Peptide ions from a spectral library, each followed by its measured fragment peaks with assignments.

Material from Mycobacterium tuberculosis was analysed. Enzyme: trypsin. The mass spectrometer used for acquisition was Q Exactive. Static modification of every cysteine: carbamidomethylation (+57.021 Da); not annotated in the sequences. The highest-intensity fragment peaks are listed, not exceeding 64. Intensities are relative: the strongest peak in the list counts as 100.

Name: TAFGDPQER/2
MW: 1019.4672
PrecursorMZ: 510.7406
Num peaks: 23
101.0728 12
115.1926 13
119.4398 10
120.0812 65 immonium F
129.1022 33
142.0776 11
145.0975 63 a2
145.2139 12
173.0905 32 b2
175.1178 32 y1
176.5168 12
178.0525 14
191.0878 12
191.1190 14
213.4577 100
296.9568 16
354.6122 14
381.6449 12
529.2718 83 y4
570.0772 14
659.3474 12
701.3098 16 y6
848.3939 25 y7
Probability: 99%

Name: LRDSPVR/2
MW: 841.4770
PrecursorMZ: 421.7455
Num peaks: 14
158.0917 20 y1-NH3
162.5967 19
173.0934 21
175.1178 100 y1
214.7327 79
229.7087 19
253.1666 18 b2-NH3
385.2164 28 b3
458.2726 23 y4
472.2555 24 b4
573.2921 25 y5
590.3295 21
640.3745 32 a6
668.3646 33 b6
Probability: 99%

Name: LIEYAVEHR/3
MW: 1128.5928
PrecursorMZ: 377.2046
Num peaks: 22
110.0717 30 immonium H
111.1180 23
120.0803 21
136.0753 100 immonium Y
143.1182 22
158.0939 12 y1-NH3
169.1335 10
170.2131 11
175.1183 83 y1
199.1813 97 a2
215.1388 29 IE-CO internal
243.1351 30 IE internal
247.1066 34
265.1205 41
268.4655 13
304.9551 24
312.1764 83 y2
441.2177 46 y3
469.2294 10
540.2911 41 y4
611.3228 66 y5
774.3776 24
Probability: 99%